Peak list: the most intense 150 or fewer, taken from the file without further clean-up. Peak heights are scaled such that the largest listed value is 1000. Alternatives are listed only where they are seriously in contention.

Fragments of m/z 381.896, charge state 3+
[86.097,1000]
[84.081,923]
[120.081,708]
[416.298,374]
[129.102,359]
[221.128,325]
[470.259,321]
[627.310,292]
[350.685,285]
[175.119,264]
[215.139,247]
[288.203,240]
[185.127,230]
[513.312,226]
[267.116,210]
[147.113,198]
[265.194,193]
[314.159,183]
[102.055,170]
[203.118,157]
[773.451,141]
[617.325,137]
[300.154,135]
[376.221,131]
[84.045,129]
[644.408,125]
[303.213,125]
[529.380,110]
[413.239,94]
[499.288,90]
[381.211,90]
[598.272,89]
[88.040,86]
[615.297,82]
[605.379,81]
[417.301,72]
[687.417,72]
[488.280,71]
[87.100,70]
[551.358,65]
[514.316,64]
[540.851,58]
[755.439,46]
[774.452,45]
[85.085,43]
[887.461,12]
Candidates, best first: {"KEIEDLLRK": "high, 99%"}
Mods: none | Chemical formula: C50H90N14O16 | Theoretical neutral mass: 1142.6659 Da | Share of listed intensity explained: 50% | Bonds covered: 6 of 8 | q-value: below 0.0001 | Neutral mass: 1142.666 Da | Order not shown by the fragments: K1-I3
Ions assigned:
ion	m/z
immonium E-H2O	84.045
immonium K-NH3	84.081
immonium K-NH3 13C	85.085
immonium L/I	86.097
immonium L/I 13C	87.100
immonium D	88.040
immonium E	102.055
y1-H2O	129.102
y1	147.113
y4 2+	265.194
y2	303.213
parent-NH3 3+	376.221
y3	416.298
y3 13C	417.301
b8 2+	499.288
y4	529.380
b5-NH3	598.272
b5	615.297
y5	644.408
y6-H2O	755.439
y6	773.451
y6 13C	774.452

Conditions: The sample was sourced from Mus musculus. Sample conditions: material: nuclear extract; extract: GFP-trap immunoprecipitate. Cleavage enzyme: trypsin. Instrument and fragmentation method: Q Exactive HF-X, HCD.